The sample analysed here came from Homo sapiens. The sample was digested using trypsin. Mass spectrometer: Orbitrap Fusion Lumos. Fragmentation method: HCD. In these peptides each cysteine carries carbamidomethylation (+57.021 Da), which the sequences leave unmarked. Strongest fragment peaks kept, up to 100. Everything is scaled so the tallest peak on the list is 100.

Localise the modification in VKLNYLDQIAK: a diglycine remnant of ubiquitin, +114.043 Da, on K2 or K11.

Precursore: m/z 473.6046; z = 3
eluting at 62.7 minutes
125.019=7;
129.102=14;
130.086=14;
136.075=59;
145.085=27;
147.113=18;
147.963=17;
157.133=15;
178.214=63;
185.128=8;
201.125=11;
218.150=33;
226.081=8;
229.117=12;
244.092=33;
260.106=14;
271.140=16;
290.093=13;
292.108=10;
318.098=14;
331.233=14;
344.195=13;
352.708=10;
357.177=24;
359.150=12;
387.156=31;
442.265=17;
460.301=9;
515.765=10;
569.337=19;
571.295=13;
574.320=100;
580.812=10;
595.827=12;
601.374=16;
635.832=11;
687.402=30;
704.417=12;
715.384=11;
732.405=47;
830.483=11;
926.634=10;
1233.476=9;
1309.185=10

Looking at y2 at 218.150, y5 at 574.320 and b5 at 732.405, the match is with K2, not with K11. site: K2 | peptide: VK[GG]LNYLDQIAK.

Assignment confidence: 0.99
Ion assignments:
y1-H2O 129.102
y1-NH3 130.086
immonium Y 136.075
y1 147.113
int IA-CO 157.133
int IA 185.128
y2-NH3 201.125
y2 218.150
int LD 229.117
int DQ 244.092
y3 331.233
int LDQ 357.177
y4-NH3 442.265
b4 569.337
y5 574.320
y6 687.402
b5-NH3 715.384
b5 732.405